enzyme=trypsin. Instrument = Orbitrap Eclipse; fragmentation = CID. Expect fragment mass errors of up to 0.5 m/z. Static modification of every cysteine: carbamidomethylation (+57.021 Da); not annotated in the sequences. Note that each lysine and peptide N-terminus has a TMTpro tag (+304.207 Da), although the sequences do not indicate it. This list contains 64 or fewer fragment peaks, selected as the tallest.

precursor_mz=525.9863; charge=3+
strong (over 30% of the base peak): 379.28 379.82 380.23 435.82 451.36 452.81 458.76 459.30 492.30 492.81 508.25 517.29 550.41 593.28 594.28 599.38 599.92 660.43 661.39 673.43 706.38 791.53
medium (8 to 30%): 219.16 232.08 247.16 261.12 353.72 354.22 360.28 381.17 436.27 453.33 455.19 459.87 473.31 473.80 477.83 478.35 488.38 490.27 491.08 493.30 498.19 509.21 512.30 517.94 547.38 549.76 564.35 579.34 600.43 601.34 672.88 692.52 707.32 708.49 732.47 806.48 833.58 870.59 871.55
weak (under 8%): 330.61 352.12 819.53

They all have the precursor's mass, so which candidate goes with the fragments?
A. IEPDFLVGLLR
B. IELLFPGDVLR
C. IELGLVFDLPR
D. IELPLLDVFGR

D

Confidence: near certain, 99%
Assigned peaks: y2+ = 232.08, b3++ = 330.61, y6++ = 353.72, y3+ = 379.28, b5++ = 435.82, y8++ = 458.76, y4+ = 478.35, b6++ = 492.81, b2+ = 547.38, b7++ = 549.76, y5+ = 593.28, b8++ = 599.38, b3+ = 660.43, b9++ = 672.88, b10-H2O++ = 692.52, y6+ = 706.38, y7+ = 819.53, b5+ = 870.59